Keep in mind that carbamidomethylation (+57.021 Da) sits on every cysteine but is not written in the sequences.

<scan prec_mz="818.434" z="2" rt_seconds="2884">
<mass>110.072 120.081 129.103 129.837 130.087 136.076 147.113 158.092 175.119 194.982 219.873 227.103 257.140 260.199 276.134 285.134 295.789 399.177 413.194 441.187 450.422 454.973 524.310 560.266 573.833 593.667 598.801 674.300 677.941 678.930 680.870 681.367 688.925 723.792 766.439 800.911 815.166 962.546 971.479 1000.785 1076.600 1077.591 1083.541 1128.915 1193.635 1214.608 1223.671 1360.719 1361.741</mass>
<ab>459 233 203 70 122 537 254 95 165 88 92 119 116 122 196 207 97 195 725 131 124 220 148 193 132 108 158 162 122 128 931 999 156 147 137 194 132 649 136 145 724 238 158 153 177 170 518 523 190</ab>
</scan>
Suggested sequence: FQHFNPVLETYIK
Confidence in the match: very high
Other possibilities: none in contention
Monoisotopic mass: 1634.8457 Da
Explained intensity: 70%
Backbone bonds with an ion: 8 of 12
Source protein: Dedicator of cytokinesis protein 1 (DOCK1, Q14185)
Organism: Homo sapiens
Precursor neutral mass: 1634.853 Da
Order taken from the database: F1-Q2, P6-V7, L8-E9, T10-Y11
What each peak is: 110.072 Imm-H, 120.081 Imm-F, 129.103 y_1-H2O, 130.087 y_1-NH3, 136.076 Imm-Y, 147.113 y_1, 257.140 internal HF-CO, 260.199 y_2, 276.134 b_2, 285.134 internal HF, 399.177 internal HFN, 413.194 b_3, 524.310 y_4, 560.266 b_4, 598.801 b_10-NH3^2, 674.300 b_5, 680.870 y_11^2, 681.367 y_11^2 isotope, 766.439 y_6, 962.546 y_8, 1076.600 y_9, 1223.671 y_10, 1360.719 y_11

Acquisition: Sample: Homo sapiens. The peptides come from proteins digested with trypsin. Acquired with HCD fragmentation.